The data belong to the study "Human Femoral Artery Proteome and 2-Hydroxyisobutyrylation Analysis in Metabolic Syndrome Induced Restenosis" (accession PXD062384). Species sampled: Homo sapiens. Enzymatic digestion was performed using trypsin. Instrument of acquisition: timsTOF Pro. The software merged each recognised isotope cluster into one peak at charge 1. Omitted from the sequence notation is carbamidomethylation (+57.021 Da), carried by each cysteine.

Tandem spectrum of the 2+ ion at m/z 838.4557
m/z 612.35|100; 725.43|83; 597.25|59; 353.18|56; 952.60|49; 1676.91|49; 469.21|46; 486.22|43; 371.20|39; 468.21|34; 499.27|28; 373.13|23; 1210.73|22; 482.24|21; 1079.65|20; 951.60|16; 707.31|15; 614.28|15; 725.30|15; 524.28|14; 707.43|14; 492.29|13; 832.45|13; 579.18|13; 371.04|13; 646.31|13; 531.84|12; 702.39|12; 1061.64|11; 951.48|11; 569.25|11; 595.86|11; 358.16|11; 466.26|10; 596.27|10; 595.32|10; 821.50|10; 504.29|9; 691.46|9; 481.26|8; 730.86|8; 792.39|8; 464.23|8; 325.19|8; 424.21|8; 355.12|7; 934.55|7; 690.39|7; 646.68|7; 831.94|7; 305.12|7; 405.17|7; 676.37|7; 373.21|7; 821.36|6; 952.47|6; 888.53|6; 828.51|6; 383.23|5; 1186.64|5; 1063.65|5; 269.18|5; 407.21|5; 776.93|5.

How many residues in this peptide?
14 residues long.

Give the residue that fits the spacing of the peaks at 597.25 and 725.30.
Observed 128.05, residue mass 128.06, matched to glutamine (Q).

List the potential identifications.
(pyro)-QQLDEQILLLQHSK
Posterior probability: 99%

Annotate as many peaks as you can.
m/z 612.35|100 y5; 725.43|83 y6; 597.25|59 b5; 353.18|56 b3; 952.60|49 ?; 1676.91|49 ?; 469.21|46 ?; 486.22|43 internal-QLDE; 371.20|39 y3; 468.21|34 b4; 499.27|28 y4; 373.13|23 ?; 1210.73|22 ?; 482.24|21 y4-NH3; 1079.65|20 y9; 951.60|16 y8; 707.31|15 b6-H2O; 614.28|15 ?; 725.30|15 b6; 524.28|14 ?; 707.43|14 y6-H2O; 492.29|13 internal-LLQH; 832.45|13 ?; 579.18|13 ?; 371.04|13 ?; 646.31|13 ?; 531.84|12 ?; 702.39|12 ?; 1061.64|11 y9-H2O; 951.48|11 b8; 569.25|11 ?; 595.86|11 y10-H2O++; 358.16|11 ?; 466.26|10 ?; 596.27|10 ?; 595.32|10 y5-NH3; 821.50|10 y7-NH3; 504.29|9 ?; 691.46|9 ?; 481.26|8 ?; 730.86|8 ?; 792.39|8 ?; 464.23|8 ?; 325.19|8 a3; 424.21|8 ?; 355.12|7 ?; 934.55|7 ?; 690.39|7 ?; 646.68|7 ?; 831.94|7 ?; 305.12|7 ?; 405.17|7 ?; 676.37|7 ?; 373.21|7 ?; 821.36|6 b7-NH3; 952.47|6 ?; 888.53|6 ?; 828.51|6 ?; 383.23|5 ?; 1186.64|5 ?; 1063.65|5 ?; 269.18|5 ?; 407.21|5 ?; 776.93|5 ?.

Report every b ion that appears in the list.
b3, b4, b5, b6 and b8.